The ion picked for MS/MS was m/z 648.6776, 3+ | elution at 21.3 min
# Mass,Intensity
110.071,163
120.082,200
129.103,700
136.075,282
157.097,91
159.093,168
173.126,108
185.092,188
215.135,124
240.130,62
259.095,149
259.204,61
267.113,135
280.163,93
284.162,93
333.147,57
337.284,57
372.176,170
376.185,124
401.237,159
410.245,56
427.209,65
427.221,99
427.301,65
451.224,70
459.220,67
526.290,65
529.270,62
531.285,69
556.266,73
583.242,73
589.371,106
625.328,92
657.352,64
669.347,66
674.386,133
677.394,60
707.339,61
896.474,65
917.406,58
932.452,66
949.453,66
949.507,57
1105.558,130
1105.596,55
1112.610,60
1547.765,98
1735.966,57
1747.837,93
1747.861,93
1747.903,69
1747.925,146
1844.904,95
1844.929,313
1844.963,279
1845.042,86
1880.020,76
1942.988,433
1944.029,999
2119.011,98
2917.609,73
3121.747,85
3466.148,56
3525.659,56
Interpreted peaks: 284.162 is b3, 376.185 is y3, 526.290 is b5, 529.270 is y5-NH3, 657.352 is y6-NH3, 674.386 is y6, 896.474 is b9, 932.452 is y8-NH3, 1105.558 is y10, 1112.610 is y11-CH4SO, 1547.765 is y14, 1747.903 is y16, 1844.929 is y17, 1944.029 is prec
Rank 1: VPSLEELAGVM[+15.9949]QKGLKDN
Confidence: 0.99
Calculated monoisotopic mass: 1943.0034 Da | Intensity explained: 28% | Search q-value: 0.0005 | Protein's organism: Homo sapiens

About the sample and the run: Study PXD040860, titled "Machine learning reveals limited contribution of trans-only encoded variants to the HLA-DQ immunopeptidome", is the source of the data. Taxon: Homo sapiens. Recorded for this sample: run type: fraction series; strain: IHW09090; material: HLA-homozygous B lymphoblastoid cells; medium: RPMI with 15% fetal bovine serum and sodium pyruvate; extract: HLA-DQ-bound peptides (SPVL3 antibody affinity eluate); fraction: RP-HPLC fraction 25. The peptides were analyzed without enzymatic digestion. Data acquired on TripleTOF 5600.